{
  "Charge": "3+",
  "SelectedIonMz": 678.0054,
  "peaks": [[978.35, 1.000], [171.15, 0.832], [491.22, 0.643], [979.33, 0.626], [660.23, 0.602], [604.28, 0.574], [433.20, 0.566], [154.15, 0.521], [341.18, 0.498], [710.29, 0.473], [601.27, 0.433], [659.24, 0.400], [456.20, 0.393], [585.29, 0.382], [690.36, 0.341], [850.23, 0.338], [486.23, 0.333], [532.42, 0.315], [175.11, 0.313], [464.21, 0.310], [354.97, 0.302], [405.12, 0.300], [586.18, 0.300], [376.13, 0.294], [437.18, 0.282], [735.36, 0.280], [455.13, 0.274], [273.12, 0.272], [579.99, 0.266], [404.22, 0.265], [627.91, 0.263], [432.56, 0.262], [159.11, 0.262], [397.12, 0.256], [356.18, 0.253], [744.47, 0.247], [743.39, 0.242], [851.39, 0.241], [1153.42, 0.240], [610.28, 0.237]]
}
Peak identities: y1+ +R at 175.11; y4+ +NSD at 491.22; y5+ +L at 604.28; y6+ +M at 735.36; y7+ +D at 850.23; y8+ +Q at 978.35; b2+ +SA at 159.11; b5+ +IDV at 486.23; y2-NH3+ at 273.12; y10-H2O++ at 579.99; y8+ iso1 at 979.33
Peptide: SAIDVLQEVVQDMLNSDR, probability 90%
Modifications: none
Theoretical neutral mass: 2030.9943 Da
Mass error: +0.0 ppm
Backbone bonds with an ion: 8 of 17
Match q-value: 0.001
Protein's organism: Trichodesmium erythraeum
Precursor neutral mass: 2030.994 Da

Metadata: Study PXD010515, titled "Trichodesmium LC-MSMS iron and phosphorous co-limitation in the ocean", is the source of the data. Sample species: Trichodesmium erythraeum IMS101. Recorded for this sample: strain: IMS101. Protease used: trypsin. The experiment used Orbitrap Fusion as its mass spectrometer. Fragment tolerance: 0.5 m/z.